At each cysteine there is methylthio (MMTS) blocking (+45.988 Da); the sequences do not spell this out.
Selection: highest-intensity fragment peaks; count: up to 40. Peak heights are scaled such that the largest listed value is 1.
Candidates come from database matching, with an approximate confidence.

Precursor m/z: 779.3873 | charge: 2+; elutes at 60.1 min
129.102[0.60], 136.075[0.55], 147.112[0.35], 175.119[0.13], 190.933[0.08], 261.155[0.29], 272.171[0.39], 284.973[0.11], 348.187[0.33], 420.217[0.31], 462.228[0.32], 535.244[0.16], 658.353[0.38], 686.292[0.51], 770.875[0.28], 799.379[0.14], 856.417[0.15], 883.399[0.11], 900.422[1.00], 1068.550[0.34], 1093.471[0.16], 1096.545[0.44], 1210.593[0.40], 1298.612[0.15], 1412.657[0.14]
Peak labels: y1 (147.112), y2 (261.155), y3 (348.187), y4 (462.228), y6 (658.353), b6 (686.292), b7 (799.379), b8 (900.422), b10 (1096.545), b11 (1210.593), y1-H2O (129.102), b8-NH3 (883.399), a10 (1068.550), parent-NH3^2 (770.875)
Possible sequences: {"RMGPEDITPVNSNK": "almost certain"}
Mods: none; Chemical formula: C64H108N20O23S; Intensity explained: 70%; Bonds covered: 7 of 13; Protein match: Protein LDB19 (LDB19, Q12502); Position in protein: 612-625; Organism: Saccharomyces cerevisiae; Measured neutral mass: 1556.760 Da; Order not shown by the fragments: R1-D6, P9-V10

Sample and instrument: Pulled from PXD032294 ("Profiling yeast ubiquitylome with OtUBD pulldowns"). organism=Saccharomyces cerevisiae. Proteins were subjected to digestion with trypsin. MS used: Q Exactive.